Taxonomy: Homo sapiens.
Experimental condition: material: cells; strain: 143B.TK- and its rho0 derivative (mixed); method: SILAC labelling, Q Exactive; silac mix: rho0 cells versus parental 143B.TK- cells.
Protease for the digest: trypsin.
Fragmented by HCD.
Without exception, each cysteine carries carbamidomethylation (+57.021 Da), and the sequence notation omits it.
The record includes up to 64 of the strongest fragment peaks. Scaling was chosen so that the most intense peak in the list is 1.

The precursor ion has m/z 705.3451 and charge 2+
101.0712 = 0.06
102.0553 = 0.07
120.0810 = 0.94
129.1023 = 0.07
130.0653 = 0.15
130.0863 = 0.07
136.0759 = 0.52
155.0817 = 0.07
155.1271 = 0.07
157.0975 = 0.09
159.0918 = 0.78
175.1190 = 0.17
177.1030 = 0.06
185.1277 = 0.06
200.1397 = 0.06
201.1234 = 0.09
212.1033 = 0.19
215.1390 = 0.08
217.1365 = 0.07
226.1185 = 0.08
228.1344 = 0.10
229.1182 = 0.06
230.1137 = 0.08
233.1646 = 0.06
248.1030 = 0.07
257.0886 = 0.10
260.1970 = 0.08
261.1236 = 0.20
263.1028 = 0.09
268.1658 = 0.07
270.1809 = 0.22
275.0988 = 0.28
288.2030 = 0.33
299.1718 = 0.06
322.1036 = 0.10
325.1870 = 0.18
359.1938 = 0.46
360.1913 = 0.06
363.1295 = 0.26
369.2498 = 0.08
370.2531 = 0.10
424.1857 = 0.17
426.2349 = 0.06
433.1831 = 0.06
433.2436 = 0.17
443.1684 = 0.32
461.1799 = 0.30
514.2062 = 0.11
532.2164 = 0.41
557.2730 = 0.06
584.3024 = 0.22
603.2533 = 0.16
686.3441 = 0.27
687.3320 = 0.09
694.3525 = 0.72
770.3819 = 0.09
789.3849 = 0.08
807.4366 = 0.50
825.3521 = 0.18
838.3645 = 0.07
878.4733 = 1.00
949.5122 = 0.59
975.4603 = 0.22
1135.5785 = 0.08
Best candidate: [Carbamyl]-SGSWAAIYQDIR (confident, 99%)
Modifications: carbamylation on the N-terminus; Share of listed intensity explained: 52%; Backbone bonds with an ion: 7 of 11; Protein: Tyrosine-protein phosphatase non-receptor type 1 (PTPN1, P18031); Position in protein: 13-24; Organism: Homo sapiens; Neutral mass: 1408.676 Da
Ion assignments:
y1 175.1190
y2 288.2030
y5 694.3525
y6 807.4366
y7 878.4733
y8 949.5122
b3 275.0988
b4 461.1799
b5 532.2164
b6 603.2533
b3-18 257.0886
b4-18 443.1684
b5-18 514.2062
a4 433.1831
internal AI 185.1277
internal DI-28 201.1234
internal DI 229.1182
Imm-Q 101.0712
Imm-Y 136.0759
Imm-W 159.0918